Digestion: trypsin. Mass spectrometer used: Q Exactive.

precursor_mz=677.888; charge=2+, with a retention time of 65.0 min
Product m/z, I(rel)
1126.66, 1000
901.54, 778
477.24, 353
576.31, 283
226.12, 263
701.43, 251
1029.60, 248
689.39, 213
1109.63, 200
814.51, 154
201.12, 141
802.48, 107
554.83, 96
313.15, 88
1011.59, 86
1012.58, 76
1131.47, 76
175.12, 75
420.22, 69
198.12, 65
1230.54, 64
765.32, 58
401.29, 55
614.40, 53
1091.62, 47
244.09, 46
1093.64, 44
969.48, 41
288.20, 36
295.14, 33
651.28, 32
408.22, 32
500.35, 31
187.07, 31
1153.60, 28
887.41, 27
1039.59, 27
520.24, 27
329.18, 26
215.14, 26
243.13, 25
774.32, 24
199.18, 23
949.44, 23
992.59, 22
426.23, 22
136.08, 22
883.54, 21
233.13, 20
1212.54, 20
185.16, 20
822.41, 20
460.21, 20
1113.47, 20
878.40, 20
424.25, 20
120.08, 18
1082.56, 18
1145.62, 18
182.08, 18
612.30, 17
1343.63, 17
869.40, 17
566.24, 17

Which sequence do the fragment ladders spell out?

The precursor at m/z 677.888, charge 2+, has a neutral mass of 1353.761 Da.

y-ion series, C-terminus onward, starting at 19.018 (water plus a proton):
y1 175.12: +156.10 = R
y2 288.20: +113.08 = L/I
y3 401.29: +113.09 = L/I
y4 500.35: +99.06 = V
y5 614.40: +114.05 = N
y6 701.43: +87.03 = S
y7 814.51: +113.08 = L/I
y8 901.54: +87.03 = S
y9 1029.60: +128.06 = Q
y10 1126.66: +97.06 = P
Subtracting the last y ion from MH+: 228.11 = possibly D + L/I, or E + V, or M + P (order not shown)

The steps fix {228.11}PQSLSNVLLR, where a mass stands for residues that they leave open. I and L are not distinguished.

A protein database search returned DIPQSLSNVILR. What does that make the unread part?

228.11: DI, 228.111 by calculation
Total: 1353.762 Da calculated, 1353.761 Da from the precursor.

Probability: 99%
Fragment ions:
y10: 1126.66
y8: 901.54
int(PQ): 226.12
y6: 701.43
y9: 1029.60
y10-NH3: 1109.63
y7: 814.51
a2: 201.12
y10-H2O²⁺: 554.83
int(PQS): 313.15
y9-H2O: 1011.59
y9-NH3: 1012.58
y1: 175.12
int(PQ-CO): 198.12
y3: 401.29
y5: 614.40
y2: 288.20
int(PQS-H2O): 295.14
y4: 500.35
int(QSL): 329.18
int(IPQS): 426.23
y8-H2O: 883.54
Probably mixed in: DAGLTNSDIDEVILVGGSTR [z=3] - b2 187.07, b3 244.09, y4 420.22, y5 477.24, y6 576.31, y7 689.39, b8 774.32, y8 802.48, b9 887.41, b11 1131.47, y11 1145.62, b12 1230.54, b13 1343.63